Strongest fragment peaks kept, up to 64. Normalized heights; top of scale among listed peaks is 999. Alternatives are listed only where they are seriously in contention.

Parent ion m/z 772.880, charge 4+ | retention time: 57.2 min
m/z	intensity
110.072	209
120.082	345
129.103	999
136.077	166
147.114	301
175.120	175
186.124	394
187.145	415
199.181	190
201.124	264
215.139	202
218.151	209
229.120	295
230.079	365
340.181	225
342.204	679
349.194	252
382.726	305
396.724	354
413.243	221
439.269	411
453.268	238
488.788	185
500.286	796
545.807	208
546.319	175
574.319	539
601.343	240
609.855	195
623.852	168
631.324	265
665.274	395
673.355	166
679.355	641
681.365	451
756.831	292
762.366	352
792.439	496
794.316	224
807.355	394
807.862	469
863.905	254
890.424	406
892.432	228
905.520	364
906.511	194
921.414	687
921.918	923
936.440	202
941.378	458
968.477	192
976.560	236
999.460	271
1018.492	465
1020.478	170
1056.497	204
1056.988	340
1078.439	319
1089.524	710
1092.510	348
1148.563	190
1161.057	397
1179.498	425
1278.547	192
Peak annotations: y1 147.114 | y2 218.151 | y15++ 921.918 | y18++ 1056.988 | y19++ 1092.510 | y25+++ 968.477 | b2 186.124 | b6 679.355 | b6++ 340.181 | b7 792.439 | b7++ 396.724 | b8 905.520 | b8++ 453.268 | b9 976.560 | b9++ 488.788 | b10++ 545.807 | b11++ 574.319 | b12++ 623.852 | b13++ 681.365 | y1-H2O 129.103 | y2-NH3 201.124 | imm. H 110.072 | imm. F 120.082
Shortlist:
1. GKVQEHLLANGVDLTSFVTHFEWDM[Oxidation]AK (0.90)
Formula: C139H210N36O42S | Intensity explained: 39% | Cleavages seen: 11 of 26 | Taxon: Homo sapiens | Precursor neutral mass: 3087.491 Da | Residues whose order the peaks leave open: G1-K2, V3-H6, L14-M25
Probably mixed in: LDLIAQQMMPEVR (2+, m/z 772.41): y1 175.120 | b2 229.120 | b3 342.204 | y4 500.286 | y5 631.324 | y6 762.366 | y7 890.424 | y8 1018.492 | y9 1089.524

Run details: Source species: Homo sapiens. The sample was digested using trypsin. Dissociation method: HCD.